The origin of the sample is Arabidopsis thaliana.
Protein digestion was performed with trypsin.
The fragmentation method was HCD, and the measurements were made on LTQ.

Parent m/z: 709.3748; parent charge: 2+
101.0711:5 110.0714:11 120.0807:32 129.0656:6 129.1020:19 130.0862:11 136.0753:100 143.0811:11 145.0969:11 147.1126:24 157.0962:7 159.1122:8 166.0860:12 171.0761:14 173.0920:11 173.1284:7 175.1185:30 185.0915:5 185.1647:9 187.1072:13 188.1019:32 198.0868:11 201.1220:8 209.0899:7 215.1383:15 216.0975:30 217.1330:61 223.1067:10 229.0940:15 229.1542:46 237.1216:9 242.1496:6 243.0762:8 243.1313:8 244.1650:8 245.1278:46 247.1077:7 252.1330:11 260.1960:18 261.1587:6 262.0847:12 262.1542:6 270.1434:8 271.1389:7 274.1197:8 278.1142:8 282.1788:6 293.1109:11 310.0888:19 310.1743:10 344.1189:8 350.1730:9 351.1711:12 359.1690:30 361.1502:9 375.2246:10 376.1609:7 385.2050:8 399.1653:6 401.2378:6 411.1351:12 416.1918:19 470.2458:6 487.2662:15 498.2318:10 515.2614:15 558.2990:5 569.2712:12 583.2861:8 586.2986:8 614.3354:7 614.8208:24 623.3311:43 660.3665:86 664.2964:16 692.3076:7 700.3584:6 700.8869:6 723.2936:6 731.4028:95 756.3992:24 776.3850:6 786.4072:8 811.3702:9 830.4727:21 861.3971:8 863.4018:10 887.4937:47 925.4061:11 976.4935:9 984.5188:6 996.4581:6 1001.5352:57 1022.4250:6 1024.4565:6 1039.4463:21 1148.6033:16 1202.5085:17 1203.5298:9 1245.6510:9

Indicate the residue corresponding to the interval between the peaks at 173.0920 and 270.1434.
Gap: 97.0514 | Match: proline (P) | Residue mass: 97.0528

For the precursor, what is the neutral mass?
1416.735 Da = 2 × (m/z − 1.00728).

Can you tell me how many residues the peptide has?
Residues: 14.

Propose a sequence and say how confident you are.
ATPFNGVAPSTTVR
ID confidence: 99%
Alternative assignments: none

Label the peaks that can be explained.
175.12 (y1) | 660.37 (y6) | 731.40 (y7) | 830.47 (y8) | 887.49 (y9) | 1001.54 (y10) | 1148.60 (y11) | 1245.65 (y12) | 623.33 (y12^2) | 173.09 (b2) | 270.14 (b3) | 614.82 (y12-17^2) | 252.13 (b3-18) | 145.10 (a2) | 242.15 (a3) | 271.14 (internal-NGV) | 359.17 (internal-PFN) | 416.19 (internal-PFNG) | 515.26 (internal-PFNGV) | 586.30 (internal-PFNGVA) | 120.08 (imm(F))

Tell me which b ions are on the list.
b2 and b3.

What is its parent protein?
Nitrilase 1 (NIT1, P32961), residues 13 to 26; number of other genes with the same peptide: 2.

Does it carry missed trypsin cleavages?
No missed sites.